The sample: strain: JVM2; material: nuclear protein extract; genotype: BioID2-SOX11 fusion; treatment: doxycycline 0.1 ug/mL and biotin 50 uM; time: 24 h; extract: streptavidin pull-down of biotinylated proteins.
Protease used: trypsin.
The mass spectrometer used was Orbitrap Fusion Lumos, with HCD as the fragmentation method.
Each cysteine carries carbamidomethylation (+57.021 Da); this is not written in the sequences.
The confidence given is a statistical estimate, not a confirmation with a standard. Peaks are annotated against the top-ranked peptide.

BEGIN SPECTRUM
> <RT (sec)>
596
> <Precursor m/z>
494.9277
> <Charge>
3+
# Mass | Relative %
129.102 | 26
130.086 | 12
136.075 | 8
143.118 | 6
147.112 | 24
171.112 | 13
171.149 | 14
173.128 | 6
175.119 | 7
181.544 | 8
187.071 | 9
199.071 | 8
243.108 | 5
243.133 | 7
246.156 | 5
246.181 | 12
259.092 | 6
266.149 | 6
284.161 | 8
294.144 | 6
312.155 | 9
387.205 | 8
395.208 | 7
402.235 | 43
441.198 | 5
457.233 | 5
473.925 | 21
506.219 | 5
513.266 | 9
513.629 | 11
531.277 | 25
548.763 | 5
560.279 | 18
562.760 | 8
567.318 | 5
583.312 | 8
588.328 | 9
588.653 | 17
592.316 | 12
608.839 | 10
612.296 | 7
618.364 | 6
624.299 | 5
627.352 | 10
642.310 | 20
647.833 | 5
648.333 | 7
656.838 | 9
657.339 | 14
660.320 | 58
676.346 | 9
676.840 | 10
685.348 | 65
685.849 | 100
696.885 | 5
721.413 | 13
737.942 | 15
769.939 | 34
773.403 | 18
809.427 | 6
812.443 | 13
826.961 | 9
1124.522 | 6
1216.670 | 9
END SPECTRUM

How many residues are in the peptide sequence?
Number of residues: 13.

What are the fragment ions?
147.112 [y1 +K], 246.181 [y2 +V], 618.364 [y5 +QML], 812.443 [y7 +GH], 592.316 [y10^2 +ENK], 656.838 [y11^2 +E], 685.348 [y12^2 +G], 457.233 [y12^3], 171.112 [b2 +LG], 1124.522 [b10], 562.760 [b10^2], 129.102 [y1-H2O], 130.086 [y1-NH3], 583.312 [y10-H2O^2], 647.833 [y11-H2O^2], 676.346 [y12-H2O^2], 676.840 [y12-NH3^2], 660.320 [b12-NH3^2], 143.118 [a2], 648.333 [y11-H2O^2 M+1], 685.849 [y12^2 M+1]

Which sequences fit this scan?
LGEENKGHQMLVK
Reliability: confident